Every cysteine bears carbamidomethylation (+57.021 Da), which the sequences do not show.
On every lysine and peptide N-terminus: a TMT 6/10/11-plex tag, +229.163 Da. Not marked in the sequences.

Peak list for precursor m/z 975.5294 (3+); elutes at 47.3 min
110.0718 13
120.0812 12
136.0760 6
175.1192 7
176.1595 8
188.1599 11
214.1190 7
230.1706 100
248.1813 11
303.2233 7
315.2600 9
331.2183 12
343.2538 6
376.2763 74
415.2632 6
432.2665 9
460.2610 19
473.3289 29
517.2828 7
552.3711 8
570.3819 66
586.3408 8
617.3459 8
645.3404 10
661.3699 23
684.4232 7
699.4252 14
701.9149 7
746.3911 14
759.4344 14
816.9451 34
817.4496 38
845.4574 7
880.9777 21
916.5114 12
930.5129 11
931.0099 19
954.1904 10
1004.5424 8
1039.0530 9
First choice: TEGGATVTVKDDQVFSM[+15.9949]NPPK (99%)
Elemental formula: C119[13C]12H213N28[15N]3O41S
Precursor error: +3.2 ppm
Matched intensity: 78%
Backbone bonds with an ion: 15 of 20
Protein match: Myosin-4 (Myh4, Q5SX39)
Organism: Mus musculus
Measured neutral mass: 2923.566 Da
Stretches of unproven order: G4-A5, T8-K10, F15-M17
Fragment matches:
110.0718 13 ?
120.0812 12 immonium F
136.0760 6 ?
175.1192 7 ?
176.1595 8 ?
188.1599 11 ?
214.1190 7 ?
230.1706 100 cleaved tag
248.1813 11 ?
303.2233 7 a1
315.2600 9 ?
331.2183 12 b1
343.2538 6 ?
376.2763 74 y1
415.2632 6 ?
432.2665 9 a2
460.2610 19 b2
473.3289 29 y2
517.2828 7 b3
552.3711 8 y3-H2O
570.3819 66 y3
586.3408 8 ?
617.3459 8 a5
645.3404 10 b5
661.3699 23 ?
684.4232 7 y4
699.4252 14 ?
701.9149 7 b10++
746.3911 14 b6
759.4344 14 b11++
816.9451 34 b12++
817.4496 38 b12++ isotope
845.4574 7 b7
880.9777 21 b13++
916.5114 12 ?
930.5129 11 b14++
931.0099 19 b14++ isotope
954.1904 10 p-CH4SO+++
1004.5424 8 ?
1039.0530 9 b16-NH3++

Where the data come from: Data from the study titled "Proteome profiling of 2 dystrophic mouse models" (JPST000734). Organism(s): Mus musculus. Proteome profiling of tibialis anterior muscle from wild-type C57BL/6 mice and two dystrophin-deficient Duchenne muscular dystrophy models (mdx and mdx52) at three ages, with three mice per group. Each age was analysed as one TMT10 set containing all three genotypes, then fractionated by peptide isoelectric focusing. Protease used: trypsin. Data were collected with HCD fragmentation on Q Exactive.